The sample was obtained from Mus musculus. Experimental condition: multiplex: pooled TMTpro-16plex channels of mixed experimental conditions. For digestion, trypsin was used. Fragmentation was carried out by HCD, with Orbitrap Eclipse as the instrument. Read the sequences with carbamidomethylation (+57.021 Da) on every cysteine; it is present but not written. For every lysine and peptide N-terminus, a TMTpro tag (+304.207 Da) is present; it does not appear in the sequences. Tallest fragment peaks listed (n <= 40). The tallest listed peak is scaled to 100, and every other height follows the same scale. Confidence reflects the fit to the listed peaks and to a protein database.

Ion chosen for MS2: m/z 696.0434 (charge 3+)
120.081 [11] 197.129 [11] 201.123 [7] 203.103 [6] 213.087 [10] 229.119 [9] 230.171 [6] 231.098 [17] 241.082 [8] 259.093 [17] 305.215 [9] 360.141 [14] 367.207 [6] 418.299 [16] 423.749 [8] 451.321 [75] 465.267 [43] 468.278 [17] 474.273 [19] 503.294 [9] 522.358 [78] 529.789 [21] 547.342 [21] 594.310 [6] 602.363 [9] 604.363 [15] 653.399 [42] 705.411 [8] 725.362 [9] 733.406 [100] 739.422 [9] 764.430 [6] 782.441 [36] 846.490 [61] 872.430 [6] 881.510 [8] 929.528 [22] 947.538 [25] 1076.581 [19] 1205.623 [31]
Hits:
#1 LEGELTEEVEMAK [0.90]
Molecular formula: C78[13C]14H154N16[15N]4O31S
Error: -3.7 ppm
Intensity explained: 78%
Cleavages seen: 12 of 12
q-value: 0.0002
Source protein: Structural maintenance of chromosomes protein 1A (Smc1a, Q9CU62)
Taxon: Mus musculus
Precursor neutral mass: 2085.108 Da
Interpreted peaks: 451.321 is y1+, 522.358 is y2+, 653.399 is y3+, 782.441 is y4+, 881.510 is y5+, 418.299 is b1+, 547.342 is b2+, 604.363 is b3+, 733.406 is b4+, 846.490 is b5+, 947.538 is b6+, 1076.581 is b7+, 1205.623 is b8+, 764.430 is y4-H2O+, 929.528 is b6-H2O+, 705.411 is a4+, 201.123 is internal EV-CO, 203.103 is internal TE-CO, 213.087 is internal TE-H2O, 229.119 is internal EV, 231.098 is internal TE, 241.082 is internal EE-H2O, 259.093 is internal EE, 360.141 is internal TEE, 305.215 is tag ion
Looks chimeric with: YPCFFNTLHVGGTIR [z=3] - 503.294 is y5+, 602.363 is y6+, 725.362 is b3+, 739.422 is y7+, 872.430 is b4+